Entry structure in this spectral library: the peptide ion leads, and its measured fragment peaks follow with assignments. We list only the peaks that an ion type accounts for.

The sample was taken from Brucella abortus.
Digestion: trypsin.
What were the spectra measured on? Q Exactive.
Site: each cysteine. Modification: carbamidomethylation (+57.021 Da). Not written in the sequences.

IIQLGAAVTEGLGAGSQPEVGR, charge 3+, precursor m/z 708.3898
129.07 / 3% [internal GA]
143.12 / 6% [internal LG-CO]
171.11 / 3% [internal LG]
199.18 / 28% [a2]
214.16 / 3% [internal IQ-CO]
216.10 / 3% [internal SQ]
232.14 / 21% [y2]
242.15 / 12% [internal IQ]
279.16 / 8% [y5²⁺]
288.12 / 10% [internal TEG]
299.17 / 7% [internal QLG]
313.19 / 3% [internal LGAA]
331.21 / 13% [y3]
334.18 / 4% [y6-H2O²⁺]
355.23 / 34% [b3]
460.25 / 4% [y4]
468.32 / 4% [b4]
525.34 / 4% [b5]
557.31 / 100% [y5]
596.38 / 9% [b6]
667.42 / 15% [b7]
685.37 / 15% [y6]
766.49 / 15% [b8]
772.40 / 23% [y7]
829.42 / 85% [y8]
849.52 / 2% [b9-H2O]
900.45 / 26% [y9]
939.46 / 3% [y10-H2O]
940.49 / 7% [y20-NH3²⁺]
957.48 / 87% [y10]
1035.57 / 2% [b11-H2O]
1053.60 / 14% [b11]
1070.55 / 8% [y11]
1127.58 / 11% [y12]
1357.67 / 7% [y14]
Match confidence: 98%

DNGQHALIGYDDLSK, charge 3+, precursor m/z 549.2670
129.10 / 14% [y1-H2O]
130.09 / 3% [y1-NH3]
136.08 / 41% [immonium Y]
147.11 / 10% [y1]
173.13 / 2% [internal LS-CO]
193.10 / 26% [internal GY-CO]
201.12 / 4% [internal LS]
209.10 / 11% [internal HA]
212.07 / 4% [b2-H2O]
213.05 / 4% [b2-NH3]
216.13 / 7% [y2-H2O]
221.09 / 8% [internal GY]
230.08 / 8% [b2]
234.15 / 32% [y2]
323.14 / 8% [internal GQH]
336.12 / 4% [internal GYD]
344.14 / 4% [internal DDL]
347.23 / 16% [y3]
451.15 / 12% [internal GYDD]
462.26 / 18% [y4]
535.19 / 11% [b5-NH3]
552.22 / 9% [b5]
577.29 / 36% [y5]
595.26 / 7% [a6]
605.24 / 10% [b6-H2O]
606.23 / 31% [b6-NH3]
616.32 / 2% [y11²⁺]
616.82 / 3% [y11²⁺ M+1]
623.26 / 34% [b6]
708.35 / 9% [a7]
718.33 / 6% [b7-H2O]
719.31 / 23% [b7-NH3]
736.34 / 38% [b7]
740.34 / 22% [y6]
779.35 / 3% [y7-H2O]
797.37 / 100% [y7]
910.46 / 20% [y8]
1023.54 / 10% [y9]
1094.57 / 9% [y10]
Match confidence: 99%

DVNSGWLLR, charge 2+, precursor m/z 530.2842
158.09 / 2% [y1-NH3]
159.09 / 5% [immonium W]
174.09 / 4% [internal NS-CO]
175.12 / 19% [y1]
187.11 / 100% [a2]
202.08 / 7% [internal NS]
215.10 / 14% [b2]
259.10 / 1% [internal NSG]
271.18 / 6% [y2-NH3]
288.20 / 8% [y2]
311.14 / 1% [b3-H2O]
329.15 / 5% [b3]
357.19 / 1% [internal GWL]
384.26 / 4% [y3-NH3]
401.29 / 20% [y3]
414.23 / 2% [y7-H2O²⁺]
445.19 / 5% [internal NSGW]
587.37 / 10% [y4]
644.39 / 27% [y5]
731.42 / 31% [y6]
827.45 / 6% [y7-H2O]
828.44 / 23% [y7-NH3]
845.47 / 86% [y7]
Match confidence: 99%

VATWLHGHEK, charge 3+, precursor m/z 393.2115
143.12 / 39% [a2]
147.11 / 21% [y1]
159.09 / 63% [immonium W]
171.11 / 39% [b2]
258.15 / 21% [y2-H2O]
276.16 / 7% [y2]
304.15 / 16% [y5²⁺]
387.20 / 100% [p-H2O³⁺]
413.21 / 24% [y3]
453.73 / 8% [y7²⁺]
470.24 / 37% [y4]
504.25 / 16% [y8²⁺]
530.77 / 6% [y9-H2O²⁺]
539.78 / 9% [y9²⁺]
589.29 / 8% [y5-H2O]
607.30 / 62% [y5]
720.38 / 67% [y6]
906.45 / 21% [y7]
Match confidence: 99%

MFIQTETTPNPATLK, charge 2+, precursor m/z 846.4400
120.08 / 5% [immonium F]
129.10 / 3% [y1-H2O]
130.09 / 3% [y1-NH3]
147.11 / 6% [y1]
212.10 / 14% [internal PN]
230.11 / 4% [internal QT]
242.15 / 23% [internal IQ]
251.12 / 78% [a2]
260.20 / 5% [y2]
261.16 / 3% [internal FI]
270.14 / 4% [internal PAT]
279.12 / 100% [b2]
361.25 / 4% [y3]
380.20 / 4% [internal PNPA]
392.20 / 19% [b3]
511.33 / 4% [y5-H2O]
520.26 / 3% [b4]
529.34 / 47% [y5]
641.84 / 6% [y12-H2O²⁺]
643.38 / 3% [y6]
740.43 / 90% [y7]
841.48 / 26% [y8]
942.53 / 46% [y9]
1071.57 / 36% [y10]
1154.60 / 12% [y11-H2O]
1172.62 / 83% [y11]
1283.66 / 24% [y12-NH3]
1300.69 / 22% [y12]
Match confidence: 99%

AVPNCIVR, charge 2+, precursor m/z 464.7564
143.12 / 52% [a2]
175.12 / 19% [y1]
185.16 / 4% [internal IV-CO]
213.16 / 3% [internal IV]
274.19 / 12% [y2]
371.19 / 11% [y6-NH3²⁺]
372.13 / 9% [internal PNC]
379.70 / 71% [y6²⁺]
387.27 / 9% [y3]
485.22 / 4% [internal PNCI]
530.28 / 2% [y4-NH3]
547.30 / 41% [y4]
644.32 / 12% [y5-NH3]
661.35 / 74% [y5]
741.37 / 6% [y6-NH3]
758.40 / 100% [y6]
Match confidence: 99%